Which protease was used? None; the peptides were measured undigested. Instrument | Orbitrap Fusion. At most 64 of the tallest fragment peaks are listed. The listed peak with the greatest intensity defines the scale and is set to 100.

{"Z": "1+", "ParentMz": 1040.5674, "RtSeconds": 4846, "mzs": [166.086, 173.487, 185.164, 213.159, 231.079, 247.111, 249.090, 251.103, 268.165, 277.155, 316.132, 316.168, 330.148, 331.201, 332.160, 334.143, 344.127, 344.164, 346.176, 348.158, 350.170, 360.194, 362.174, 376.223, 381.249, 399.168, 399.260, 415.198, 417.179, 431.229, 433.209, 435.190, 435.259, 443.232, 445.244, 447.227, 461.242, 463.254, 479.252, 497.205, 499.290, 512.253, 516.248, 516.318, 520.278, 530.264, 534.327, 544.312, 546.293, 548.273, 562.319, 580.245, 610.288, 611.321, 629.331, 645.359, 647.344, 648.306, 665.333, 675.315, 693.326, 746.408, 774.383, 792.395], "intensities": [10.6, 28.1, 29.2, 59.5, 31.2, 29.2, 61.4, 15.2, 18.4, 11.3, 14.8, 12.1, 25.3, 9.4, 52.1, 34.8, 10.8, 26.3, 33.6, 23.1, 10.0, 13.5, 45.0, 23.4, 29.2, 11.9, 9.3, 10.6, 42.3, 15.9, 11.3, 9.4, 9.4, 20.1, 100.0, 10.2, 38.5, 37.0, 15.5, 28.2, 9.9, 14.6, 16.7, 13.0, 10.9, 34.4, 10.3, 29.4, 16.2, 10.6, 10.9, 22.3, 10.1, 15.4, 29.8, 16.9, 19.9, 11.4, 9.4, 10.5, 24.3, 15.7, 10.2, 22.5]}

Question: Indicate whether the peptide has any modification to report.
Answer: Yes, list oxidation on M6.

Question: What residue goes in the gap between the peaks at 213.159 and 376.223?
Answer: A residue mass of 163.063, that of tyrosine (Y), matches the observed gap of 163.064.

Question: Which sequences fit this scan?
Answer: VLYSVM[Oxidation]TLV - 99%

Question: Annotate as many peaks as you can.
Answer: 185.164: a(2) | 213.159: b(2) | 316.132: internal SVM[Oxidation]-H2O | 330.148: internal VM[Oxidation]T-H2O | 332.160: internal YSV-H2O | 334.143: internal SVM[Oxidation] | 344.164: internal M[Oxidation]TL-H2O | 348.158: internal VM[Oxidation]T | 350.170: internal YSV | 362.174: internal M[Oxidation]TL | 376.223: b(3) | 435.190: internal SVM[Oxidation]T | 435.259: a(4) | 445.244: b(4)-H2O | 461.242: y(4)-H2O | 463.254: b(4) | 479.252: y(4) | 497.205: internal YSVM[Oxidation] | 534.327: a(5) | 544.312: b(5)-H2O | 562.319: b(5) | 645.359: b(6)-CH4SO | 647.344: y(6)-H2O | 746.408: b(7)-CH4SO | 792.395: b(7)-H2O

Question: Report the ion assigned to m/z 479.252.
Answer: You are looking at y(4) at m/z 479.252, which corresponds to the last 4 residues (MTLV), charge 1+.